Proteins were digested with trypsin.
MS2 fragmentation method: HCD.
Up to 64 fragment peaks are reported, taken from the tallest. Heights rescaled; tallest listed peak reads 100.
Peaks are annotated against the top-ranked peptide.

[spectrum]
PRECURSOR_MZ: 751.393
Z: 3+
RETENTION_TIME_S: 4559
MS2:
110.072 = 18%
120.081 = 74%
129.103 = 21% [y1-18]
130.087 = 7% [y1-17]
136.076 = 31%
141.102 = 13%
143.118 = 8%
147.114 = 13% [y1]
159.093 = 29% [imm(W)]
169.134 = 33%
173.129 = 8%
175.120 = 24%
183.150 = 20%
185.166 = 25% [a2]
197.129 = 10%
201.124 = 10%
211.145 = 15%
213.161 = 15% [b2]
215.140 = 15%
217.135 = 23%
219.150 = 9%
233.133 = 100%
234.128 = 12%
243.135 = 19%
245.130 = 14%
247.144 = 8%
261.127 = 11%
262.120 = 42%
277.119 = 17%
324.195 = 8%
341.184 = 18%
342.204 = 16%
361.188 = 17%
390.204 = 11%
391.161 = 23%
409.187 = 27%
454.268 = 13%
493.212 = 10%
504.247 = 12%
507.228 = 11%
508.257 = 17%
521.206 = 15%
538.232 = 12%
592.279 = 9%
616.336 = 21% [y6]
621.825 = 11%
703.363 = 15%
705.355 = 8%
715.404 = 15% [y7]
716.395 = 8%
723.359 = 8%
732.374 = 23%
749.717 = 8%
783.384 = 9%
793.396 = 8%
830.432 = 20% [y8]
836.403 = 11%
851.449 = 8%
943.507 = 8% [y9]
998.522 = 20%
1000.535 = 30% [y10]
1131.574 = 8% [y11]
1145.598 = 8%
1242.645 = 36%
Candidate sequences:
1. IVPATAIPDGWMGLDVGPDSIK - probable, 90%
Modified residues: none
Chemical formula: C102H162N24O31S
Calculated mass: 2251.1559 Da